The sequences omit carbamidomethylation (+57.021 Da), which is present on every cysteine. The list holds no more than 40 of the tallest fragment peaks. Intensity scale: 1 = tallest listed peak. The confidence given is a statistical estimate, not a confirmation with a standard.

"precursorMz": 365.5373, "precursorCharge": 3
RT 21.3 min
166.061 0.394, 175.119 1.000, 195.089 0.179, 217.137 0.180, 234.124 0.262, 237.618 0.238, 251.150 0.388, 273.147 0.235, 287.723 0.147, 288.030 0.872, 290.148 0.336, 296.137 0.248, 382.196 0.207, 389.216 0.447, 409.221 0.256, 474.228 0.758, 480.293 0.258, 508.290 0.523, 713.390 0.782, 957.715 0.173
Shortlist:
1. HGTLVLPSDR (prob. 99%)
Mods: none
Formula: C47H79N15O15
Precursor error: +1.9 ppm
Explained intensity: 48%
Bond coverage: 7 of 9
Precursor neutral mass: 1093.590 Da
Ions assigned: y1 175.119, b2 195.089, y4++ 237.618, y2 290.148, b3 296.137, b4 409.221, y4 474.228, a5 480.293, b5 508.290

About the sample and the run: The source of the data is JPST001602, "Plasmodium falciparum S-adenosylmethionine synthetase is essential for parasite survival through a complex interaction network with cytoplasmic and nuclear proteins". Experimental condition: organism: Plasmodium falciparum; strain: NF54; extract: streptavidin pull-down of biotinylated proteins; method: nanoLC-MS/MS Orbitrap Exploris 480 DDA positive mode. Digestion of the proteins employed trypsin. Fragmentation mode: HCD.